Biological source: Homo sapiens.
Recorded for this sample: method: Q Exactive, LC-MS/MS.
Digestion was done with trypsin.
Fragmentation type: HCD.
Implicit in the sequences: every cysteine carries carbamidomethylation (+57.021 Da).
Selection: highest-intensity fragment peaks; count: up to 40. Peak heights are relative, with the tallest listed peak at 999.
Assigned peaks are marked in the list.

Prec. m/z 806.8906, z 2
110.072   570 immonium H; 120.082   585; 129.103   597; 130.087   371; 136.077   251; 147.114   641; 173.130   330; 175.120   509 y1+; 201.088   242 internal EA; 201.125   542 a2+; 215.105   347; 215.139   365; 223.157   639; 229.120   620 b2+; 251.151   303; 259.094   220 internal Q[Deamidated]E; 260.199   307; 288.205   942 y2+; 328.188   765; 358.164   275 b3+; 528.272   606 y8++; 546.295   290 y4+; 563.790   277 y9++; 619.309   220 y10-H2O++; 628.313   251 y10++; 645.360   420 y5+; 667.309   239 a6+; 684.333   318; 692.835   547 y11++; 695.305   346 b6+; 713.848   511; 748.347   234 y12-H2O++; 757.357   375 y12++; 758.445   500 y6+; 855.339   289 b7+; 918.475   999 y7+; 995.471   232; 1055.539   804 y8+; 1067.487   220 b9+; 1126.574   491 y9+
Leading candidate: VQ[Deamidated]EEAHCLVEELR
Chance of being right: 99%
Not ruled out: n/a
Chemical formula: C67H109N19O25S | Theoretical neutral mass: 1611.7563 Da | Backbone bonds with an ion: 11 of 12 | Observed mass: 1611.767 Da | Order not shown by the fragments: none